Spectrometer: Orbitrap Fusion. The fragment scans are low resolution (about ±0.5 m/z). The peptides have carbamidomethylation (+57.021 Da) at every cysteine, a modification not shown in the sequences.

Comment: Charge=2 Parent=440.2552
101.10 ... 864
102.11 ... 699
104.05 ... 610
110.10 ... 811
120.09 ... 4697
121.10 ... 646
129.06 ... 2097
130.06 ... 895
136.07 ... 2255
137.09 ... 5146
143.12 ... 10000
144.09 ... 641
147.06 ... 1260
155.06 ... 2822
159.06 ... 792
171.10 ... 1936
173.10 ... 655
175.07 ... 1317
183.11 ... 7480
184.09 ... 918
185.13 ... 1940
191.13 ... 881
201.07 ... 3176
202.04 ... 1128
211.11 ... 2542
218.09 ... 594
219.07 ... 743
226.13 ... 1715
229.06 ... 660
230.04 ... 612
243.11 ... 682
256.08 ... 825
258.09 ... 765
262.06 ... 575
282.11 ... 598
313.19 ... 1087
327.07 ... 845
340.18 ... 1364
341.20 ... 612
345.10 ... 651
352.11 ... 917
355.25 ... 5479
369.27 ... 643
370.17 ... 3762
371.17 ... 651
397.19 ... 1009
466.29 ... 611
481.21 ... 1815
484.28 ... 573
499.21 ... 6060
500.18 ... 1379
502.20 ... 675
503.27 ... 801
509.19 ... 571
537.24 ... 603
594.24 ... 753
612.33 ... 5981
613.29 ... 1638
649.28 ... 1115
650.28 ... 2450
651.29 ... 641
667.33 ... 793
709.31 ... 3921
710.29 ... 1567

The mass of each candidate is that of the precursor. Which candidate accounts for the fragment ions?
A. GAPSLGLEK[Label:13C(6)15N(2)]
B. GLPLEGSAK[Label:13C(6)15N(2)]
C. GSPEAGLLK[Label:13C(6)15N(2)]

B, peptide GLPLEGSAK[Label:13C(6)15N(2)]. The b and y ions that match come to 5 for A, 10 for B and 5 for C.

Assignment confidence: 99%
Peaks accounted for: 143.12 a2 | 499.21 y5 | 612.33 y6 | 355.25 y7(2+) | 137.09 y1-H2O | 709.31 y7 | 370.17 y4 | 155.06 y1 | 171.10 b2 | 481.21 y5-H2O | 226.13 y2 | 613.29 y6 iso1 | 710.29 y7 iso1 | 500.18 y5 iso1 | 313.19 y3 | 594.24 y6-H2O | 371.17 y4 iso1